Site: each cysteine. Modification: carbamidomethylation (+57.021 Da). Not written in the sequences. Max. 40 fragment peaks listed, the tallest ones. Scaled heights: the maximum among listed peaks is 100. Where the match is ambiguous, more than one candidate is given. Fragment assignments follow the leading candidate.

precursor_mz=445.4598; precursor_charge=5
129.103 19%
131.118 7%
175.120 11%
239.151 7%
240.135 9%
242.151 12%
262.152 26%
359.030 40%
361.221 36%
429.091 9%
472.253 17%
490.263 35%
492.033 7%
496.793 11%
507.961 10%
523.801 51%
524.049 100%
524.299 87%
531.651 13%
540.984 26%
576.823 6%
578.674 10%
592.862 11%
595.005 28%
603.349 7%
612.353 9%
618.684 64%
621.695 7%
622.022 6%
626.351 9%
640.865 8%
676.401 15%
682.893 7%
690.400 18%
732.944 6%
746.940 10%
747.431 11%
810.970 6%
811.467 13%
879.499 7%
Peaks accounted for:
175.120 y1+
242.151 b2+
262.152 y2+
361.221 y3+
472.253 y4-H2O+
490.263 y4+
507.961 b15+++
540.984 b16+++
578.674 b17+++
592.862 y11++
595.005 y17+++
603.349 y5+
618.684 y18+++
621.695 b18+++
810.970 b16++
Assignment: IQKAGGNVRDGRVLGVLEVSR, 0.99
Chemical formula: C94H167N33O29; Monoisotopic mass: 2222.2607 Da; Precursor mass error: +0.8 ppm; Backbone bonds with an ion: 10 of 20; Species: Homo sapiens; Order taken from the database: I1-Q2, G5-D10, G11-G15

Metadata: The sample comes from Homo sapiens. The proteins underwent trypsin digestion. Precursors were fragmented using HCD.